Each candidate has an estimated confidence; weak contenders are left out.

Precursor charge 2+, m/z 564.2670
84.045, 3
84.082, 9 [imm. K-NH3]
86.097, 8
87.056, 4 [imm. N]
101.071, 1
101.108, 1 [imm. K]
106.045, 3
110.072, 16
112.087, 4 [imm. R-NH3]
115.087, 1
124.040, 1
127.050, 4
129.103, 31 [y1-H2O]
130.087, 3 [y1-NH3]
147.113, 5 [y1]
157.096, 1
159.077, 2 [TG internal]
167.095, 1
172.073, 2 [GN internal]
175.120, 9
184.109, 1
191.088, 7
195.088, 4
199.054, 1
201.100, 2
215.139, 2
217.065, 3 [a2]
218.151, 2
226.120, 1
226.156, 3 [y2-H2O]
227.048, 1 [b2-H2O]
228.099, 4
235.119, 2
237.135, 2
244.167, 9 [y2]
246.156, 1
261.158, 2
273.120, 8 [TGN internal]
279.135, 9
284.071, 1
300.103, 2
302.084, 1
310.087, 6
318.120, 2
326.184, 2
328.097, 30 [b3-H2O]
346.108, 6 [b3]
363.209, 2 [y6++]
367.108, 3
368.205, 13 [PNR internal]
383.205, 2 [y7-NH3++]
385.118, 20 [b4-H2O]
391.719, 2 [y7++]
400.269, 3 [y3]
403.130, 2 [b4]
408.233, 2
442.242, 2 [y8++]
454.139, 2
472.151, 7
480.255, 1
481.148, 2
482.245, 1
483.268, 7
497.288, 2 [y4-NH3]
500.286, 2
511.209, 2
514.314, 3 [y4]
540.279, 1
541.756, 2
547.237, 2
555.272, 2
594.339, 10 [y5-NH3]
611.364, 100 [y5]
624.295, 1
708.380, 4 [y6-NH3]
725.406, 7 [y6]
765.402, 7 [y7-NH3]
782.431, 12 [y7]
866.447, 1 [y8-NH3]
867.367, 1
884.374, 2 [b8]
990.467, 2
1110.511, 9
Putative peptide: C[Pyro-carbamidomethyl]TTGNPNRPK, probability 75%
Neutral mass: 1126.519 Da

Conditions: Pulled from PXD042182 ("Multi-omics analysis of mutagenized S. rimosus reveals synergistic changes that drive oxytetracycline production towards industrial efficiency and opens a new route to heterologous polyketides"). The sample was obtained from Streptomyces rimosus subsp. rimosus. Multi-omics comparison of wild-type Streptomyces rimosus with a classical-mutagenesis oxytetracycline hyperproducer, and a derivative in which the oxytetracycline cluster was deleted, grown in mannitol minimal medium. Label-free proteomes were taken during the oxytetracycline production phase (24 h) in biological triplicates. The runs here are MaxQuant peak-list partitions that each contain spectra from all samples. Conditions of this sample: material: cells. Peptides were generated by digestion with trypsin. The experiment used Q Exactive HF as its mass spectrometer. Processing: isotope clusters collapsed and converted to charge 1; other peaks left as measured.